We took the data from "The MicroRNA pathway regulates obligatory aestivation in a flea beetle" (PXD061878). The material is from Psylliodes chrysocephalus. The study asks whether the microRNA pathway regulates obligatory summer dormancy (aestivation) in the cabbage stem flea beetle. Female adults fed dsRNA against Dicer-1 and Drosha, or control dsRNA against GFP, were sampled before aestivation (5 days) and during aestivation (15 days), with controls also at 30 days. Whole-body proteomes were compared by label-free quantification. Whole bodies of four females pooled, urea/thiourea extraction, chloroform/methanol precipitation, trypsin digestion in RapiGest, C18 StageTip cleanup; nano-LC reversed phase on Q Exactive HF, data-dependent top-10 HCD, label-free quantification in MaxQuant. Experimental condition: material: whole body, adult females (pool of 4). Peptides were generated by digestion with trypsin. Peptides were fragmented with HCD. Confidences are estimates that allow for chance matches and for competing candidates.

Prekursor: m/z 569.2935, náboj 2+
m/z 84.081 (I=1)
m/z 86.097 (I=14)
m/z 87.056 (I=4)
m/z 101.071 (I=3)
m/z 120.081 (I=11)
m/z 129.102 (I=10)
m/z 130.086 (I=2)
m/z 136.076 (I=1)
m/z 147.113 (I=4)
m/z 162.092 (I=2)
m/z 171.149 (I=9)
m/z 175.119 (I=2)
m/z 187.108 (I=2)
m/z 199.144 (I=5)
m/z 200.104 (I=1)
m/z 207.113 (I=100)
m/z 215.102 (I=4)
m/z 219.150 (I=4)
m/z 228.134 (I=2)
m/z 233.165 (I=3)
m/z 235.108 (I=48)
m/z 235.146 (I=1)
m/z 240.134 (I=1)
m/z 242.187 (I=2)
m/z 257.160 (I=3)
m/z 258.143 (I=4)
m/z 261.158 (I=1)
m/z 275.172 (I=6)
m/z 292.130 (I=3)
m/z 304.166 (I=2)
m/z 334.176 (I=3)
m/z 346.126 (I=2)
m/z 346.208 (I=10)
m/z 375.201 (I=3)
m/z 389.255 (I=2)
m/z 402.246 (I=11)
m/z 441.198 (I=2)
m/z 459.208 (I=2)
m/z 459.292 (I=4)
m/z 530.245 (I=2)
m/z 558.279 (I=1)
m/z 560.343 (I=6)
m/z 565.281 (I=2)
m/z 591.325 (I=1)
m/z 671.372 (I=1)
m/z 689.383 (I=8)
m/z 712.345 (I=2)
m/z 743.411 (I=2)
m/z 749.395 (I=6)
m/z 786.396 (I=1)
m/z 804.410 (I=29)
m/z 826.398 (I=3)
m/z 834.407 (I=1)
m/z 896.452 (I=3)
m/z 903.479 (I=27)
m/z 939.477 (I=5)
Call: SFVDETLAQK
Assignment confidence: 99%
Other possibilities: n/a
Chemical formula: C50H80N12O18; Error: +1.0 ppm; Share of listed intensity explained: 77%; Protein match: C2H2-type domain-containing protein (PSYICH_LOCUS9423, A0A9P0CY45); Residues: 409-418; Organism: Psylliodes chrysocephalus; Order not fixed by the main ion series: S1-F2
Assigned peaks: {"immonium K-17": 84.081, "immonium L/I": 86.097, "immonium Q": 101.071, "immonium F": 120.081, "y(1)-18": 129.102, "y(1)-17": 130.086, "y(1)": 147.113, "internal-VD-28": 187.108, "internal-AQ": 200.104, "a(2)": 207.113, "internal-VD": 215.102, "b(2)": 235.108, "y(2)-18": 257.160, "y(2)-17": 258.143, "y(2)": 275.172, "b(3)": 334.176, "internal-DET": 346.126, "y(3)": 346.208, "internal-DETL": 459.208, "y(4)": 459.292, "y(5)": 560.343, "y(6)-18": 671.372, "y(6)": 689.383, "y(7)-18": 786.396, "y(7)": 804.410, "y(8)": 903.479}